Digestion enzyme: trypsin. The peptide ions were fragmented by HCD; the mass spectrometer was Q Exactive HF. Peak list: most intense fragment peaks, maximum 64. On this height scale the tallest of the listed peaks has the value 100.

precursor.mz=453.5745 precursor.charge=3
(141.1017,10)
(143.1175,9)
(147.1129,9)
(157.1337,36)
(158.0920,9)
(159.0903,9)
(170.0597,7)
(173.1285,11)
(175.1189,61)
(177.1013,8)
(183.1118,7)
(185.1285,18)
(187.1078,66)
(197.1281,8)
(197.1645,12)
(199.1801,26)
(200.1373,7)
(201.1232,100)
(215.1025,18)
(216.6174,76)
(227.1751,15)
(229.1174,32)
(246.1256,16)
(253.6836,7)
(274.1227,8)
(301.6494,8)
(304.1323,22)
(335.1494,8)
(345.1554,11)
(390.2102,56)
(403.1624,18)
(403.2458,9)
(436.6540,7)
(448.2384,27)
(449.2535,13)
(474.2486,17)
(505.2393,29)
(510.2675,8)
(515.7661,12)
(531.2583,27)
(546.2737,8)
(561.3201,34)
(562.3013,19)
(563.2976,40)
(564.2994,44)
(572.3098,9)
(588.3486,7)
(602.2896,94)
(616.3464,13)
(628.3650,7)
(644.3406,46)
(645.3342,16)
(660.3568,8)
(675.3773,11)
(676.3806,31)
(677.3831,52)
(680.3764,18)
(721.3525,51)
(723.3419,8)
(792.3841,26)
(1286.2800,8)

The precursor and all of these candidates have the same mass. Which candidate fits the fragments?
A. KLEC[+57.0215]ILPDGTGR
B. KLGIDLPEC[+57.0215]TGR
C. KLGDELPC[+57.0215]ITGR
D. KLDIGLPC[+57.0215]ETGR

A, KLEC[+57.0215]ILPDGTGR.

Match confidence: 99%
Interpreted peaks: y6 (602.29), y1 (175.12), y4 (390.21), b5 (644.34), b10^2 (564.30), y5 (505.24), b4 (531.26), int. LEC[+57.0215] (403.16), a5 (616.35), y1-NH3 (158.09), y6^2 (301.65)